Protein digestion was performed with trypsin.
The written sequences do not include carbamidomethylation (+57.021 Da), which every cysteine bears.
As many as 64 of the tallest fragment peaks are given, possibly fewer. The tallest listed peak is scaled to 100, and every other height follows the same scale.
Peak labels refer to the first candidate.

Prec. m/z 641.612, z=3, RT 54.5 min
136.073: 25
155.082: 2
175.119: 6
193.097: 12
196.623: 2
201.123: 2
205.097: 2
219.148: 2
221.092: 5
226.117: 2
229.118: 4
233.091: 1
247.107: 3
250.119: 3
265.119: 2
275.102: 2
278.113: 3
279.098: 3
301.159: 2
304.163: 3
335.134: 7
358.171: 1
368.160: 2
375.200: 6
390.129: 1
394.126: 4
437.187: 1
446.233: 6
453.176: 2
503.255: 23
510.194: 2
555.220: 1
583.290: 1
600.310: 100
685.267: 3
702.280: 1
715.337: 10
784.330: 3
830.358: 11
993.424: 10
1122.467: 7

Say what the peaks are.
m/z 175.119: y(1) +R
m/z 304.163: y(2) +E
m/z 375.200: y(3) +A
m/z 446.233: y(4) +A
m/z 503.255: y(5) +G
m/z 600.310: y(6) +P
m/z 715.337: y(7) +D
m/z 358.171: y(7)²⁺
m/z 830.358: y(8) +D
m/z 993.424: y(9) +Y
m/z 1122.467: y(10) +E
m/z 221.092: b(2) +GY
m/z 335.134: b(3) +N
m/z 555.220: b(5) +YG
m/z 702.280: b(6) +F
m/z 685.267: b(6)-NH3
m/z 784.330: b(7)-NH3
m/z 193.097: a(2)
m/z 155.082: int. PG
m/z 201.123: int. VE-CO
m/z 205.097: int. GF
m/z 226.117: int. PGA
m/z 229.118: int. VE
m/z 250.119: int. YN-CO
m/z 278.113: int. YN
m/z 279.098: int. YD
m/z 368.160: int. YGF
m/z 394.126: int. YDD

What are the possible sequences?
#1 GYNYGFVEYDDPGAAER (99%)